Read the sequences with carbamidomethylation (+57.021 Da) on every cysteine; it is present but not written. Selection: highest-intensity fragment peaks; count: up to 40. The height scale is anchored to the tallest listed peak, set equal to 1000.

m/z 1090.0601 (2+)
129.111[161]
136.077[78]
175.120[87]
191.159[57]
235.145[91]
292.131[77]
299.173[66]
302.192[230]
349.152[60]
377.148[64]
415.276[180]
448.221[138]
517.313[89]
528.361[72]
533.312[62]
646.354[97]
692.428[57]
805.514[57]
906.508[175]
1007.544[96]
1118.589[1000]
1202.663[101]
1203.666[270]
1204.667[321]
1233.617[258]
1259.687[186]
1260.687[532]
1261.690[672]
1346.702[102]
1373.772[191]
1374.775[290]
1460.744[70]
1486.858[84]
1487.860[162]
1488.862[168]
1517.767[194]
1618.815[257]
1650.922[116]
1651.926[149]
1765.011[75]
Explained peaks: imm(Y) at 136.077, y1 at 175.120, a2 at 235.145, internal QGI at 299.173, internal YQG at 349.152, b4 at 448.221, y4 at 517.313, y5 at 646.354, y7 at 906.508, y9 at 1118.589, y10 at 1233.617, y11 at 1346.702, y12 at 1460.744, y13 at 1517.767, y14 at 1618.815
Putative peptide: VYQGITGNLDPDFIETLQR
Estimated confidence: very strong, 99%
Close rivals: none
Formula: C97H151N25O32; Error: +4.6 ppm; Explained intensity: 38%; Bonds covered: 11 of 18; Organism: Rhizobium etli

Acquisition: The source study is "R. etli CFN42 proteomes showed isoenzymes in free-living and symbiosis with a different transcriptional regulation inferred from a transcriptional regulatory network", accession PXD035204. The sample was prepared from Rhizobium etli CFN 42. Sample details: strain: CFN42; material: bacteroids from root nodules; setting: symbiosis with Phaseolus vulgaris; time: 18 days post-inoculation. Digestion of the proteins employed trypsin. The peptide ions were fragmented by HCD; the mass spectrometer was LTQ.